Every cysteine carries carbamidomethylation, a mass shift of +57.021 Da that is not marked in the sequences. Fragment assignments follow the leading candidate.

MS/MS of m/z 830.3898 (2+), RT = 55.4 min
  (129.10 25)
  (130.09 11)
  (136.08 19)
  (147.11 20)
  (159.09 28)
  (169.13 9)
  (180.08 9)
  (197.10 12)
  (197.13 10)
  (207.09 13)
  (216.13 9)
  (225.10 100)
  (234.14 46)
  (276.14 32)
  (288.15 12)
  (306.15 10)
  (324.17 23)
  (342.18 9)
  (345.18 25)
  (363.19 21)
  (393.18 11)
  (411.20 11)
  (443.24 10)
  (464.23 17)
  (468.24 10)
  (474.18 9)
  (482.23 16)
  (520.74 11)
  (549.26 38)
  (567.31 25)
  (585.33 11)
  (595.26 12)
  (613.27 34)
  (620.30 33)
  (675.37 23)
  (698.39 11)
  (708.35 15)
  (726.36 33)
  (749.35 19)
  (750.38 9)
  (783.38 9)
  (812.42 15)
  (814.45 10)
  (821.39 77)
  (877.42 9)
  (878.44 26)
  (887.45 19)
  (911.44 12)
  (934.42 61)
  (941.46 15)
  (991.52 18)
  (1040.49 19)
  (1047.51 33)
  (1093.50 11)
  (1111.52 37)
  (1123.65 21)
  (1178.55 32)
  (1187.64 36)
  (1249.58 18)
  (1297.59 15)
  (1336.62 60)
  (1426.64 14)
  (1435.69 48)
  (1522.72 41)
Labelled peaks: 147.11 -> y1 +K | 234.14 -> y2 +S | 363.19 -> y3 +E | 549.26 -> y4 +W | 620.30 -> y5 +A | 749.35 -> y6 +E | 934.42 -> y8 +GQ | 1047.51 -> y9 +L | 1178.55 -> y10 +M | 1249.58 -> y11 +A | 1336.62 -> y12 +S | 1435.69 -> y13 +V | 1522.72 -> y14 +S | 225.10 -> b2 +HS | 324.17 -> b3 +V | 411.20 -> b4 +S | 482.23 -> b5 +A | 613.27 -> b6 +M | 726.36 -> b7 +L | 783.38 -> b8 +G | 911.44 -> b9 +Q | 1040.49 -> b10 +E | 520.74 -> b10 2+ | 1111.52 -> b11 +A | 1297.59 -> b12 +W | 1426.64 -> b13 +E | 129.10 -> y1-H2O | 130.09 -> y1-NH3 | 216.13 -> y2-H2O | 345.18 -> y3-H2O | 207.09 -> b2-H2O | 306.15 -> b3-H2O | 393.18 -> b4-H2O | 464.23 -> b5-H2O | 595.26 -> b6-H2O | 708.35 -> b7-H2O | 1093.50 -> b11-H2O | 197.10 -> a2 | 821.39 -> precursor-H2O 2+ | 159.09 -> imm W
Assignment: HSVSAMLGQEAWESK (confidence 0.99)
PTMs: none; Chemical formula: C71H110N20O24S; Theoretical neutral mass: 1658.7723 Da; Cleavages seen: 14 of 14; Protein: TonB-dependent receptor, plug (PBR_0363, D8DY14); Location: 528-542; Order taken from the database: none

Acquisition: The sample was obtained from Segatella baroniae B14. The sample: strain: B14; material: cells; medium: M2-B. Digestion of the proteins employed trypsin. Fragmentation was carried out by HCD, with Q Exactive HF as the instrument.